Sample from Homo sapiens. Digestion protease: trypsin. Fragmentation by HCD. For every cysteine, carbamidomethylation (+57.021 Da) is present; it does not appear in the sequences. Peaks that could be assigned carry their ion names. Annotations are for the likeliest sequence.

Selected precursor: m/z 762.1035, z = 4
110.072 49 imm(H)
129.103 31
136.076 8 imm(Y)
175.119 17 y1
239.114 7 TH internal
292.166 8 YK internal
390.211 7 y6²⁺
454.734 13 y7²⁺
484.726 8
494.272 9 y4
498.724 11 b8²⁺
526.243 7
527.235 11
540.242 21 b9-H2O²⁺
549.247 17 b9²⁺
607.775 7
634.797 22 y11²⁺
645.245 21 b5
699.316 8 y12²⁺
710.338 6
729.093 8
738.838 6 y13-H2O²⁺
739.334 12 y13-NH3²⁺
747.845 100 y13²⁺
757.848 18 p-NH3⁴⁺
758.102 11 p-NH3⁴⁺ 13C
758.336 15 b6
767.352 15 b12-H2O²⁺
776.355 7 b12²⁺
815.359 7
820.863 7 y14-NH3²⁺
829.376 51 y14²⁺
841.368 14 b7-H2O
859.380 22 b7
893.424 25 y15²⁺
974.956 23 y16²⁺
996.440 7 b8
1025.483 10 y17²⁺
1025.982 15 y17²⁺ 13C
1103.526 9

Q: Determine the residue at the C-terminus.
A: Arginine [R].

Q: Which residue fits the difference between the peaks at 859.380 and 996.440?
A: The spacing comes out at 137.060. That corresponds to histidine (H), residue mass 137.059.

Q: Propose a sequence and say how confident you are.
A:
* DEREDITHTYKYPEGSSEEREAFTR [secure, 99%]

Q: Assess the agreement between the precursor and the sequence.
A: The deviation from the calculated m/z of 762.1010 is +3.3 ppm.

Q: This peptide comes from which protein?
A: Protein-glutamine gamma-glutamyltransferase 2 (TGM2, P21980), residues 434 to 458.

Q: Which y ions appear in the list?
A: y1, y4, y6, y7, y11, y12, y13, y14, y15, y16 and y17.

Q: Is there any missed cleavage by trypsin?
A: 3, after R3, K11 and R20.